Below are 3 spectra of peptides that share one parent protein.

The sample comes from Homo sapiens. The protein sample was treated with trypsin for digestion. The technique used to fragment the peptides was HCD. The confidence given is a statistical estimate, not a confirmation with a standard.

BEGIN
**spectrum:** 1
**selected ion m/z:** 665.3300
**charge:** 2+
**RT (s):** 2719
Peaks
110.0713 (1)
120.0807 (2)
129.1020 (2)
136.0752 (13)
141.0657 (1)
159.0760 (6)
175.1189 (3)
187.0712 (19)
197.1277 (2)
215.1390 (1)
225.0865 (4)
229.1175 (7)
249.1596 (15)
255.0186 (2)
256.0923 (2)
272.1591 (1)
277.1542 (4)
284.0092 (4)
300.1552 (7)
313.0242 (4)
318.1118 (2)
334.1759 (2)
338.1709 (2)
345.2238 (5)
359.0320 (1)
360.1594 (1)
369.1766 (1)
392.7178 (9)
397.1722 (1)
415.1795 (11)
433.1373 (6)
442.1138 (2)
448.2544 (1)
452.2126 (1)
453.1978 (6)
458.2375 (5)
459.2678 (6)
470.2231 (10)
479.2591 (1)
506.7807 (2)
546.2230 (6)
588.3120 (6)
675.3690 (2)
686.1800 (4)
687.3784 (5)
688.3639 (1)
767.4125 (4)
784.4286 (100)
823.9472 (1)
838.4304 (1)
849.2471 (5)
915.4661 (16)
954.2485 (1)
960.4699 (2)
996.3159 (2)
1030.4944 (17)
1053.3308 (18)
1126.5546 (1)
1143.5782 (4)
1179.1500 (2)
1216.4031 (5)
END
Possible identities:
* GELDMPVENGLR (confidence 90%)
Annotation:
175.1189,y1
345.2238,y3
459.2678,y4
588.3120,y5
687.3784,y6
784.4286,y7
392.7178,y7++
915.4661,y8
458.2375,y8++
1030.4944,y9
1143.5782,y10
187.0712,b2
300.1552,b3
415.1795,b4
546.2230,b5
767.4125,y7-NH3
1126.5546,y10-NH3
397.1722,b4-H2O
159.0760,a2
272.1591,a3
197.1277,int. PV
229.1175,int. LD
360.1594,int. LDM

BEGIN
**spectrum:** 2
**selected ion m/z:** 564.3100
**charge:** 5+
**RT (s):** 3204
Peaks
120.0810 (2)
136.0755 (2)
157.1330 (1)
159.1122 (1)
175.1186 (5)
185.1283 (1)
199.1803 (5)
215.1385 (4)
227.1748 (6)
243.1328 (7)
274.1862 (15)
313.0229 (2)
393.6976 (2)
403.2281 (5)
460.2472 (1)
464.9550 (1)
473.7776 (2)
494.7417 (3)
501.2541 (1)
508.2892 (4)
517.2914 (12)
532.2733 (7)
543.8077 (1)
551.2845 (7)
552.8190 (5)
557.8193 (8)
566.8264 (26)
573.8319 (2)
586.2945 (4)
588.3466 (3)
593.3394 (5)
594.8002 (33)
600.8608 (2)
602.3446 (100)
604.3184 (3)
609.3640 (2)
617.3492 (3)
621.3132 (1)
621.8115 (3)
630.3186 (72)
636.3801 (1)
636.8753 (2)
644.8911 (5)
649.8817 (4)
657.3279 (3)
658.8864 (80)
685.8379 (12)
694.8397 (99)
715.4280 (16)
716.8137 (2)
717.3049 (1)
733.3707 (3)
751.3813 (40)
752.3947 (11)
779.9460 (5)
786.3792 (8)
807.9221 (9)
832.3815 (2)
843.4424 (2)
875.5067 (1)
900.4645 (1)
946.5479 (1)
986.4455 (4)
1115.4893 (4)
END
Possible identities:
* RKKVSFEASVALLEASLRNDAEEVR (confidence 99%)
Annotation:
175.1186,y1
274.1862,y2
403.2281,y3
532.2733,y4
832.3815,y7
494.7417,y8++
551.2845,y9++
594.8002,y10++
630.3186,y11++
694.8397,y12++
751.3813,y13++
501.2541,y13+++
807.9221,y14++
843.4424,y15++
875.5067,b7
946.5479,b8
473.7776,b8++
517.2914,b9++
566.8264,b10++
602.3446,b11++
658.8864,b12++
715.4280,b13++
779.9460,b14++
621.3132,y11-H2O++
621.8115,y11-NH3++
685.8379,y12-H2O++
508.2892,b9-H2O++
557.8193,b10-H2O++
593.3394,b11-H2O++
649.8817,b12-H2O++
157.1330,int. AL-CO
185.1283,int. AL
199.1803,int. LL-CO
215.1385,int. LE-CO
227.1748,int. LL
243.1328,int. LE
120.0810,F immonium

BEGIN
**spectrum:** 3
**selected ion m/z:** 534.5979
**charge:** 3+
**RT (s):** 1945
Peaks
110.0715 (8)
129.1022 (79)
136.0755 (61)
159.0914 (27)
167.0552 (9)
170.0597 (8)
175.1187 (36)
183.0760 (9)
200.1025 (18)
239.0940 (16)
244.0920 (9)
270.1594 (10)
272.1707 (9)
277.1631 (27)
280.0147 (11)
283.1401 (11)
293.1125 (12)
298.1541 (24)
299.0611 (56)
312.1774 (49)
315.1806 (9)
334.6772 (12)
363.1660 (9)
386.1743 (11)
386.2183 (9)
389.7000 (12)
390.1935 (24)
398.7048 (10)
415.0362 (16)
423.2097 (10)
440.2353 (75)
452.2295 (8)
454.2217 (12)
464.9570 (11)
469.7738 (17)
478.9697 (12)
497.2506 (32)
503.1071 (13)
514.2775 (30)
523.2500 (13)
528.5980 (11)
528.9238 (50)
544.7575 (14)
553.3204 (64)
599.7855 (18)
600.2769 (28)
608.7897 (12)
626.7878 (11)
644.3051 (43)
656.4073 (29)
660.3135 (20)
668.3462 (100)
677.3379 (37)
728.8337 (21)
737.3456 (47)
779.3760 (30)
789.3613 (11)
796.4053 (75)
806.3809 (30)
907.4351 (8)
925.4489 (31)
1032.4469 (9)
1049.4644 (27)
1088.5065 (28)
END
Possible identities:
* KWAQYEQDLQHR (confidence 99%)
Annotation:
175.1187,y1
312.1774,y2
440.2353,y3
553.3204,y4
277.1631,y4++
668.3462,y5
334.6772,y5++
796.4053,y6
398.7048,y6++
925.4489,y7
1088.5065,y8
544.7575,y8++
608.7897,y9++
644.3051,y10++
737.3456,y11++
315.1806,b2
386.2183,b3
514.2775,b4
677.3379,b5
806.3809,b6
1049.4644,b8
423.2097,y3-NH3
779.3760,y6-NH3
389.7000,y6-H2O++
390.1935,y6-NH3++
907.4351,y7-H2O
454.2217,y7-H2O++
599.7855,y9-H2O++
600.2769,y9-NH3++
728.8337,y11-NH3++
298.1541,b2-NH3
497.2506,b4-NH3
660.3135,b5-NH3
789.3613,b6-NH3
1032.4469,b8-NH3
528.5980,prec-H2O+++
528.9238,prec-NH3+++
200.1025,int. AQ
244.0920,int. QD
293.1125,int. YE
363.1660,int. AQY
110.0715,H immonium
136.0755,Y immonium
159.0914,W immonium

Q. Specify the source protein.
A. Protein phosphatase 1 regulatory inhibitor subunit 16B (PPP1R16B, Q96T49).

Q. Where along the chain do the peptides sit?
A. KWAQYEQDLQHR (36-47), RKKVSFEASVALLEASLRNDAEEVR (61-85), GELDMPVENGLR (418-429).

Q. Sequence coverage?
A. Coverage = 49/567 residues = 9%.